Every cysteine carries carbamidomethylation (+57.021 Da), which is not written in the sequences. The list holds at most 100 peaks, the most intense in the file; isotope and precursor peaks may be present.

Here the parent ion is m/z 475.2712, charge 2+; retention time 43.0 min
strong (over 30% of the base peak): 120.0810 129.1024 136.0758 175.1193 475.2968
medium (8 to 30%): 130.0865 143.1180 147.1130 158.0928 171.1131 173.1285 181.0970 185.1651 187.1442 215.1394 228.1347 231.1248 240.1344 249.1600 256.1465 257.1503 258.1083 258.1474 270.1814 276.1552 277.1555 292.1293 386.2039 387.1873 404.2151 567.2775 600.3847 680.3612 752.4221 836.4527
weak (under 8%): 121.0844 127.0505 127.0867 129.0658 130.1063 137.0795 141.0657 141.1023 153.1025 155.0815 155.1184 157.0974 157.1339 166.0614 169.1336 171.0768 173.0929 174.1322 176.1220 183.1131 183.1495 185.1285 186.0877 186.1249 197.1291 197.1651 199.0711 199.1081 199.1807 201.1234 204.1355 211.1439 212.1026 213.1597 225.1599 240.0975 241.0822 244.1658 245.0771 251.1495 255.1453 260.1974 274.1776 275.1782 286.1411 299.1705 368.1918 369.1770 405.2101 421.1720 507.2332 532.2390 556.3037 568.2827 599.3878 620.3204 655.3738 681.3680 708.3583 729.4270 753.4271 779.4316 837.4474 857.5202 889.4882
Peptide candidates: {"IGVLYQEK": "99%"}
PTMs: none; Molecular formula: C44H72N10O13; Calculated mass: 948.5280 Da; Mass error: -0.2 ppm; Cleavages seen: 7 of 7; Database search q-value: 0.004; Protein: Uncharacterized protein (TDE_0558, Q73Q85); Residues: 38-45; Protein's organism: Treponema denticola
Peaks accounted for:
y1-H2O: 129.1024
imm. Y: 136.0758
y1: 147.1130
y3-NH3: 387.1873
y4: 567.2775
b3: 270.1814
b2: 171.1131
y2-H2O: 258.1474
y1-NH3: 130.0865
y3-H2O: 386.2039
y5: 680.3612
y7: 836.4527
y2: 276.1552
a2: 143.1180
y3: 404.2151
YQE internal: 421.1720
y1-H2O 13C: 130.1063
y4 13C: 568.2827
imm. Y 13C: 137.0795
b2-H2O: 153.1025
y6: 779.4316
y5 13C: 681.3680

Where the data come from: The sample was prepared from Treponema denticola ATCC 35405. Sample details: strain: ATCC 35405. Digestion of the proteins employed trypsin. Note that the data were acquired on Q Exactive with HCD fragmentation.